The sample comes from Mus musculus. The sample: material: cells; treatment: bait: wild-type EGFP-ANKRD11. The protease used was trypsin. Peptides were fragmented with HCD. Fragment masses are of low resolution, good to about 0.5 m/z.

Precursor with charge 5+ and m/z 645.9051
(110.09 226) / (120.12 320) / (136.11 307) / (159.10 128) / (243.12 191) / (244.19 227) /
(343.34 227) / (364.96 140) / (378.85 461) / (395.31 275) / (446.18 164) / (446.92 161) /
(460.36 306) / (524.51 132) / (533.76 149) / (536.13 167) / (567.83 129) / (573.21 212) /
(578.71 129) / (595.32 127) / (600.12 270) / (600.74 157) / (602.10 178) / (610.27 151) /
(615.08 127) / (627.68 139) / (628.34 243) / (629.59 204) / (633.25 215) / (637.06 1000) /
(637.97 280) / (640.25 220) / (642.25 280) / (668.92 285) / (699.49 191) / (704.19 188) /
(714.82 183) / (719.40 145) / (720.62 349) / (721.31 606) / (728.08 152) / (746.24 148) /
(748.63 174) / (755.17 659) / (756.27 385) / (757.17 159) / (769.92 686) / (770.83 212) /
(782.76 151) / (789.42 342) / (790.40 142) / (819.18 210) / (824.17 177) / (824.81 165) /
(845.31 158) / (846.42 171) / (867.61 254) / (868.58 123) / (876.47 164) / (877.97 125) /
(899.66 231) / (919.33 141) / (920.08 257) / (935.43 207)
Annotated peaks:
244.19	y2+
789.42	y6+
567.83	y13+++
899.66	y14++
769.92	y19+++
628.34	b5+
343.34	b6++
378.85	b7++
919.33	b8+
460.36	b8++
533.76	b9++
714.82	b13++
610.27	b5-H2O+
110.09	imm. H
120.12	imm. F
136.11	imm. Y
790.40	y6+ iso1
Match: HHHTDGAYFGTGFPHM(+15.99)LFMVHPEYRPK, possible, 60%; or HHHTDGAYFGTGFPHMLFM(+15.99)VHPEYRPK, unlikely, 30%
Observed mass: 3224.489 Da